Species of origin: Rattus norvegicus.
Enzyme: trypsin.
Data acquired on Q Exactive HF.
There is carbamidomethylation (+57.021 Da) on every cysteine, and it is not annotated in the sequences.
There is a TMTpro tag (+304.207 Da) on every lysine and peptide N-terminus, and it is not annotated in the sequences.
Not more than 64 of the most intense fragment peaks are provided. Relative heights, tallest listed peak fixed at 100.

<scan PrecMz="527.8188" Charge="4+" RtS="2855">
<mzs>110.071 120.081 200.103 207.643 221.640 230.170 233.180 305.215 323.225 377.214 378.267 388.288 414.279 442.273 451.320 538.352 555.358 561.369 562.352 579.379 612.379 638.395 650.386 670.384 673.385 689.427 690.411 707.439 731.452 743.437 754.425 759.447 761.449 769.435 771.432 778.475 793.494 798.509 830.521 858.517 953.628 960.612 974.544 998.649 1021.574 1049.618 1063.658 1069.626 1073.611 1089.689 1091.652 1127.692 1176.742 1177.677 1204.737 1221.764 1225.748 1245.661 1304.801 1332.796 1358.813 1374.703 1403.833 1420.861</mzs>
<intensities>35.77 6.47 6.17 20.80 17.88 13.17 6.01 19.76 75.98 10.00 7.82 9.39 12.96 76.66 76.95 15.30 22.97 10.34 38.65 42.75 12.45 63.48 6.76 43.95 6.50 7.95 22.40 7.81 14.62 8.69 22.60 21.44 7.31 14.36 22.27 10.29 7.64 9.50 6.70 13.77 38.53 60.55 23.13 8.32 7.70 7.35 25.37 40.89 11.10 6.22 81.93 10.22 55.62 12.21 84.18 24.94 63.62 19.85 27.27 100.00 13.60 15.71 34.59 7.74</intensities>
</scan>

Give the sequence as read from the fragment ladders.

In neutral form, the 4+ precursor at m/z 527.8188 has a mass of 2107.246 Da.

From the C-terminus, the y series, with water plus one proton (19.018) as its origin:
y1 451.320: +432.302 = K(+304.21)
y3 998.649: +547.329 = a gap that could be D + K(+304.21)
y4 1127.692: +129.043 = E
The whole peptide (MH+) lies 980.56 above the last y ion, matching a stretch of undetermined residues

b ladder from the N-terminus, baseline proton = 1.007:
b1 442.273: +441.266 = H with the terminal +304.21
b2 555.358: +113.085 = L/I
b3 670.384: +115.026 = D
b4 771.432: +101.048 = T

Between the cleavages of b 771.432 and y 1127.692, by the precursor mass: 210.14 = a gap that could be L/I + P

That gives HLDT<210.14>E<547.329>K; these steps do not settle the rest. Mass does not tell L from I, so L stands for either.

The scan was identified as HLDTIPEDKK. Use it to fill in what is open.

IP accounts for the 210.14 gap (calc. 210.137).
DK[+304.2071] accounts for the 547.329 gap (calc. 547.329).
Calculated mass 2107.246 Da; observed 2107.246 Da.

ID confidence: 99%
Peak annotations: 451.320 = y1, 998.649 = y3, 1127.692 = y4, 442.273 = b1, 221.640 = b1^2, 555.358 = b2, 670.384 = b3, 771.432 = b4, 1420.861 = y7-H2O, 377.214 = b4-H2O^2, 414.279 = a1, 743.437 = a4, 110.071 = imm. H, 305.215 = intact tag